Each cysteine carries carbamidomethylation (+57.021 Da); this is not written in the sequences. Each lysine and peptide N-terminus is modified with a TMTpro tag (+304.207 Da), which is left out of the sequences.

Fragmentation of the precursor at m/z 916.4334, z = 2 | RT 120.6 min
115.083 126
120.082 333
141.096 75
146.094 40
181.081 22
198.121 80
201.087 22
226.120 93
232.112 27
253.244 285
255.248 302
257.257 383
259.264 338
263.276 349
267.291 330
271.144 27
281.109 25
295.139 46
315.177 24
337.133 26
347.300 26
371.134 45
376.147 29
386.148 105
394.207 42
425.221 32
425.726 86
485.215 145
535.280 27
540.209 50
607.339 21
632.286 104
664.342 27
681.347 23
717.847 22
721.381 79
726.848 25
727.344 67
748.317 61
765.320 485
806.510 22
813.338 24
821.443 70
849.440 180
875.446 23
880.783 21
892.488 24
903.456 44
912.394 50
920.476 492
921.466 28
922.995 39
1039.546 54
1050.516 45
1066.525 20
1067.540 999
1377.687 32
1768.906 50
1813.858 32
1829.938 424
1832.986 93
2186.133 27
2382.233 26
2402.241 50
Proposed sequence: SNTGGQAFPQCVFD, 99%
Elemental formula: C73[13C]7H119N19[15N]2O26S
Monoisotopic mass: 1830.8531 Da
Error: -0.5 ppm
Explained intensity: 45%
Cleavages seen: 7 of 13
Assignments:
m/z 1067.540: b8
m/z 920.476: b7
m/z 765.320: y6
m/z 120.082: F immonium
m/z 849.440: b6
m/z 485.215: internal PQCV
m/z 386.148: internal PQC
m/z 632.286: internal PQCVF
m/z 721.381: b5
m/z 821.443: a6
m/z 1039.546: a8
m/z 912.394: y7
m/z 540.209: y4
m/z 1050.516: b8-NH3
m/z 903.456: b7-NH3
m/z 281.109: y2
m/z 607.339: b3

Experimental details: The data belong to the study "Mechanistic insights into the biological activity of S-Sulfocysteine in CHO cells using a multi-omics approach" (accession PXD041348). The biological material was derived from Cricetulus griseus. Sample conditions: run type: fraction series; strain: CHO-K1 GS; material: cells; extract: tryptic peptides, high pH reversed-phase fraction; fraction: fraction 3. The digesting enzyme was trypsin. Which instrument? timsTOF Pro.